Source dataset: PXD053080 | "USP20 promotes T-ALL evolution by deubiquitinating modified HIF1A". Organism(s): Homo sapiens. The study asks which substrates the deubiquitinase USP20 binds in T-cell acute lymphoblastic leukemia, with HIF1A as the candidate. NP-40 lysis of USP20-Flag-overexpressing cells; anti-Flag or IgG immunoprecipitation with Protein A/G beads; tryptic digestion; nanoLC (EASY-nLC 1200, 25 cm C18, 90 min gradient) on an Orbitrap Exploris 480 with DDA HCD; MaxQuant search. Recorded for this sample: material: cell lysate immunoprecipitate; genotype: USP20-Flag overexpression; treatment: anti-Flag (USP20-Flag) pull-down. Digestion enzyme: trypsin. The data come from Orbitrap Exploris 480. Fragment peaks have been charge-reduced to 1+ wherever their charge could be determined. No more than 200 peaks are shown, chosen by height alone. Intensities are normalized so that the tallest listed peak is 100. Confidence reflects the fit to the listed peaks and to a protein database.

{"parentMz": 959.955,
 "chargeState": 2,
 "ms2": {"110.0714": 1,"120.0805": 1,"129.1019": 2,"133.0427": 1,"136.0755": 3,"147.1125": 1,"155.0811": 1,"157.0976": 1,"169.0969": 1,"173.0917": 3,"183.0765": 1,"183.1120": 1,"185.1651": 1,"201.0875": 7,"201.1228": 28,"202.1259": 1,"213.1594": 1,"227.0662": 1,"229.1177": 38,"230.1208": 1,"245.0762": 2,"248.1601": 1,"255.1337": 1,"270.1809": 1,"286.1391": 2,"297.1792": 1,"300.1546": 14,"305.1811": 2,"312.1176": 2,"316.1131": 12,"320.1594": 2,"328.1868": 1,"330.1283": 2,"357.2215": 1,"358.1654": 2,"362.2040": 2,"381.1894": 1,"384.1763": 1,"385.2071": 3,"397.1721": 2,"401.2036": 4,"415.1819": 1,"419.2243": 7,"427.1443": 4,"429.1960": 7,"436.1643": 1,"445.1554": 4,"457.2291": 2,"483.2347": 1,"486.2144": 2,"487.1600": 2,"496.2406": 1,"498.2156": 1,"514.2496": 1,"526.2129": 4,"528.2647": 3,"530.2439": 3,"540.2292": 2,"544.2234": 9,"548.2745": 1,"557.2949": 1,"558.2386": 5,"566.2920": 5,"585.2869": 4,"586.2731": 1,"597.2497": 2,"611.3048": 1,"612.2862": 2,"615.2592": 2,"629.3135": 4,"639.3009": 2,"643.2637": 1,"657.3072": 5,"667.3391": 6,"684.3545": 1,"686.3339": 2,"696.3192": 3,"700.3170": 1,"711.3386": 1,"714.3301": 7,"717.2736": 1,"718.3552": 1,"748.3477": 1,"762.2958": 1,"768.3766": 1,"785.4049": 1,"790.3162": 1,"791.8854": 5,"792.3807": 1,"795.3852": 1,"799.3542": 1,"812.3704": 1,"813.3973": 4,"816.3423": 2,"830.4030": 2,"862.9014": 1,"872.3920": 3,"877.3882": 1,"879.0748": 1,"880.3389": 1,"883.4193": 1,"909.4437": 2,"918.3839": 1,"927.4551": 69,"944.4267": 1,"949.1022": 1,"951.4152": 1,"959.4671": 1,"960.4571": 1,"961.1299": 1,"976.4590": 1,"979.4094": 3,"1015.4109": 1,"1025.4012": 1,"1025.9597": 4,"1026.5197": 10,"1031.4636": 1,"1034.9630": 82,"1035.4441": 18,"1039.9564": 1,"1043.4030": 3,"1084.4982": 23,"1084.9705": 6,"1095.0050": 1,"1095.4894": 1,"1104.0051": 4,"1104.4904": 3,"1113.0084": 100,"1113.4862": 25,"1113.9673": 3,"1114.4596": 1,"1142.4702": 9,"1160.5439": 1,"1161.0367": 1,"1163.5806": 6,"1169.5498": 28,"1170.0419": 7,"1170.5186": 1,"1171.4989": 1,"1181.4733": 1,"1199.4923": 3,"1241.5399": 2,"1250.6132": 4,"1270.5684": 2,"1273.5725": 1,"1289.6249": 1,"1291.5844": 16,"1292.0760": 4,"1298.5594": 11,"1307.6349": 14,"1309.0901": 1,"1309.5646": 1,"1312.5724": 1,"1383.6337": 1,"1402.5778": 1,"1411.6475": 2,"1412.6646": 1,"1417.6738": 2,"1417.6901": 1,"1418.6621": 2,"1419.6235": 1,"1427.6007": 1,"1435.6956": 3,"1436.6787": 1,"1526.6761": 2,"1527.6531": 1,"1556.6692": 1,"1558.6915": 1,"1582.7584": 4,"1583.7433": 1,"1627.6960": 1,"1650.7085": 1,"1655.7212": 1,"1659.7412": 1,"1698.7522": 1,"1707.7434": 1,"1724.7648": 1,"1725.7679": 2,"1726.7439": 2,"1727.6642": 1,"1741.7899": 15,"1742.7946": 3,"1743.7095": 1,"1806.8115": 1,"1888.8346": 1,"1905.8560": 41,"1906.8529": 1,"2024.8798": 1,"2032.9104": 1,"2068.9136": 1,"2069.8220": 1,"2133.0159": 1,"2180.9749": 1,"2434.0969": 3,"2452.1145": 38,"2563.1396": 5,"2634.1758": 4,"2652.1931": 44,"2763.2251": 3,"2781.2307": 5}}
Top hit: YC[+57.0215]ANLQELPYTFGGGTK (moderate)
Observed mass: 1917.895 Da
Peaks accounted for:
120.0805 imm(F)
129.1019 y1-H2O
133.0427 imm(C(cam))
136.0755 imm(Y)
147.1125 y1
248.1601 y2
305.1811 y3
362.2040 y4
419.2243 y5
566.2920 y6
667.3391 y7
830.4030 y8
909.4437 y9-H2O
927.4551 y9